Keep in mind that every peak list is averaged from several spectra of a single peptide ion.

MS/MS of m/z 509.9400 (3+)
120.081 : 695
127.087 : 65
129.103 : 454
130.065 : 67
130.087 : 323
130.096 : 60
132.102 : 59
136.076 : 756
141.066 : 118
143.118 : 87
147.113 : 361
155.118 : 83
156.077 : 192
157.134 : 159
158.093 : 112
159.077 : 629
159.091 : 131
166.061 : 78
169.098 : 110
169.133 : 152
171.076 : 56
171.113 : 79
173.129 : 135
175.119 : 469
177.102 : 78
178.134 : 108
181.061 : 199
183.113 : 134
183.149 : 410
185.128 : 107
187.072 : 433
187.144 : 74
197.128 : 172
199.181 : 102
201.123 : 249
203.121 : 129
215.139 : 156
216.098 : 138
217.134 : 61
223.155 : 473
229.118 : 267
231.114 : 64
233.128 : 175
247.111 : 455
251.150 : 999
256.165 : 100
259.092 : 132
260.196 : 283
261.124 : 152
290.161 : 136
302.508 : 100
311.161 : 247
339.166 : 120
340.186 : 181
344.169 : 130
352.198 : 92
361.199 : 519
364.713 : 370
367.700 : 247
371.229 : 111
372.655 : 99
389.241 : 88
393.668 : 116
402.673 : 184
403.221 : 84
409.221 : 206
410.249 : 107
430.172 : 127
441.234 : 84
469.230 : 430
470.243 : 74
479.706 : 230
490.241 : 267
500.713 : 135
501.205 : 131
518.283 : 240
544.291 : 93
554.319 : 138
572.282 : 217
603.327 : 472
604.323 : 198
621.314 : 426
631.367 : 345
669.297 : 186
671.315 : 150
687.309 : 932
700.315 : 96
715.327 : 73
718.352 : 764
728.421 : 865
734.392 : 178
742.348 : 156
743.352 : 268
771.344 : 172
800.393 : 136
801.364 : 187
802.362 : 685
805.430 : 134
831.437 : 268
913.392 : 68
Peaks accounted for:
147.113	y1 +K
260.196	y2 +L
389.241	y3 +E
518.283	y4 +E
631.367	y5 +L
728.421	y6 +P
364.713	y6++
251.150	b2 +HL
352.198	b3 +T
409.221	b4 +G
572.282	b5 +Y
687.309	b6 +D
800.393	b7 +L
129.103	y1-H2O
130.087	y1-NH3
371.229	y3-H2O
669.297	b6-H2O
223.155	a2
544.291	a5
340.186	int(PLE)
469.230	int(PLEE)
136.076	Imm-Y
Likeliest peptide: HLTGYDLPLEELK (confidence 99%)
Mods: none | Calculated monoisotopic mass: 1526.7981 Da | Explained intensity: 35% | Bonds covered: 11 of 12 | Taxon: Escherichia coli

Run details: Organism(s): Escherichia coli. Fragmentation | HCD.